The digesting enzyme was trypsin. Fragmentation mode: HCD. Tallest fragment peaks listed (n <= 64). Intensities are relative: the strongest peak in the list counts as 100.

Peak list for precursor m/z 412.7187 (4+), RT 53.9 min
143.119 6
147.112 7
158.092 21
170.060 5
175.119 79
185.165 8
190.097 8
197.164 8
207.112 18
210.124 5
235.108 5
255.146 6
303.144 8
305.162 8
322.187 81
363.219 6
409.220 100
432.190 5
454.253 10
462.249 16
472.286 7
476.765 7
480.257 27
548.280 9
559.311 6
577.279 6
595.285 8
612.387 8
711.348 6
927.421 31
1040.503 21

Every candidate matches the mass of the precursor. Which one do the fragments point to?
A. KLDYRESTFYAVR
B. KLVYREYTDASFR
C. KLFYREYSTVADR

B, i.e. KLVYREYTDASFR.

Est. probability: 99%
Peak labels:
158.092 y1-NH3
175.119 y1
207.112 SF-CO internal
235.108 SF internal
305.162 y2-NH3
322.187 y2
409.220 y3
462.249 y4-H2O
476.765 b7^2+
480.257 y4
548.280 VYRE internal
595.285 y5